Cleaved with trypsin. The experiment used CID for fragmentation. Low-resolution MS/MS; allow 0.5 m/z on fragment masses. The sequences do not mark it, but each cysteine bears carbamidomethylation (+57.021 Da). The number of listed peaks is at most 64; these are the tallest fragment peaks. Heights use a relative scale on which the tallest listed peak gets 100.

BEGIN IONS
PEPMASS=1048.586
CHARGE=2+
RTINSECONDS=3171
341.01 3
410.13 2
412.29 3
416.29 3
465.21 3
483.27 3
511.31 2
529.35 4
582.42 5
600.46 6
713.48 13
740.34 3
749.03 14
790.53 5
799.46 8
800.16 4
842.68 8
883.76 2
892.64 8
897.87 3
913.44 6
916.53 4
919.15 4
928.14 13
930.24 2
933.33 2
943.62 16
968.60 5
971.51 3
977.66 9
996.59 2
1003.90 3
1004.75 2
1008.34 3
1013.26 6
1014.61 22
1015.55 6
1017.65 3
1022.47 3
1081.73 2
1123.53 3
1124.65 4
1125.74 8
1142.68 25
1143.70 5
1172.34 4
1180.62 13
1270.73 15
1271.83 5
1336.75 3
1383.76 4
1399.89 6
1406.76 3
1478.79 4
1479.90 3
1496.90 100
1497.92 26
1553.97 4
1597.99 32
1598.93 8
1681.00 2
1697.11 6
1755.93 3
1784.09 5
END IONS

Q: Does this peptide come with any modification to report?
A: No, none.

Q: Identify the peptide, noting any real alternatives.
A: AAVASVTPEKQATELALLQR [99%]

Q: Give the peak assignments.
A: y3 at 416.29, y4 at 529.35, y6 at 713.48, y7 at 842.68, y8 at 943.62, y9 at 1014.61, y10 at 1142.68, y11 at 1270.73, y12 at 1399.89, y13 at 1496.90, y14 at 1597.99, y14²⁺ at 799.46, y15 at 1697.11, y16 at 1784.09, y16²⁺ at 892.64, y17²⁺ at 928.14, y18²⁺ at 977.66, y19²⁺ at 1013.26, b14 at 1383.76, b17 at 1681.00, y9-H2O at 996.59, y10-H2O at 1124.65, y13²⁺ or b15²⁺ at 749.03, y9 13C at 1015.55, y10 13C at 1143.70, y11 13C at 1271.83, y13 13C at 1497.92, y14 13C at 1598.93

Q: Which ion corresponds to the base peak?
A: The signal at m/z 1496.90 is annotated y13: the last 13 residues (PEKQATELALLQR), charge 1+.

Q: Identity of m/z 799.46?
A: m/z 799.46 is labelled y14²⁺, which refers to the last 14 residues (TPEKQATELALLQR), charge 2+.

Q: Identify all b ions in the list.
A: b14 and b17.